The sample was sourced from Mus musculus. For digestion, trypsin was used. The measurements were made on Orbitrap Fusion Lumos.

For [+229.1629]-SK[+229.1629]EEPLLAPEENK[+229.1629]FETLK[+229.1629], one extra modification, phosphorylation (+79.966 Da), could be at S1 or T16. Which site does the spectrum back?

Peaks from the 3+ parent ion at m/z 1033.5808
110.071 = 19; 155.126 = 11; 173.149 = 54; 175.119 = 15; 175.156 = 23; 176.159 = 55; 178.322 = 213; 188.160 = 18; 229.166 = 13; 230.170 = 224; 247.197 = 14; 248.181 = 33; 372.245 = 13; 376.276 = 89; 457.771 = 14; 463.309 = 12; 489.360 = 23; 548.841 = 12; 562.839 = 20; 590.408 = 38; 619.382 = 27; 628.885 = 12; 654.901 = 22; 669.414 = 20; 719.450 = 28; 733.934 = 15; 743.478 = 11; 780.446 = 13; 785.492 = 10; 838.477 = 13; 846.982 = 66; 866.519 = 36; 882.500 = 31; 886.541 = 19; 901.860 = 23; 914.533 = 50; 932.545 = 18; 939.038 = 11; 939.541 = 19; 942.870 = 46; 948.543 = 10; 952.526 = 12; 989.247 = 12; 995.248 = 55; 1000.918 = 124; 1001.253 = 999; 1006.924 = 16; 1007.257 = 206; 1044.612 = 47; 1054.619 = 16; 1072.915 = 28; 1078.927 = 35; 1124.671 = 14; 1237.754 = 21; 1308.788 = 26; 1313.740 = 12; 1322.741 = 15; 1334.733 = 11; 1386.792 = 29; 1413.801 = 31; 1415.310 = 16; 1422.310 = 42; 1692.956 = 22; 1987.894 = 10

Localized to S1: [+229.1629]-S[+79.9663]K[+229.1629]EEPLLAPEENK[+229.1629]FETLK[+229.1629]. What is seen for y3 at 590.408, y10(2+) at 846.982 and y5 at 866.519 fits S1 and does not fit T16.

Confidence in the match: 0.99
Fragment ions: 230.170: intact tag, 376.276: y1, 457.771: b4-H3PO4(2+), 489.360: y2, 562.839: b6-H3PO4(2+), 590.408: y3, 619.382: b7-H3PO4(2+), 654.901: b8-H3PO4(2+), 669.414: y7(2+), 719.450: y4, 733.934: y8(2+), 785.492: b3-H3PO4, 846.982: y10(2+), 866.519: y5, 882.500: y11(2+), 914.533: b4-H3PO4, 939.038: y12(2+), 939.541: y12(2+) isotope, 1000.918: p-H3PO4(3+), 1124.671: b6-H3PO4, 1237.754: b7-H3PO4, 1308.788: b8-H3PO4, 1692.956: y10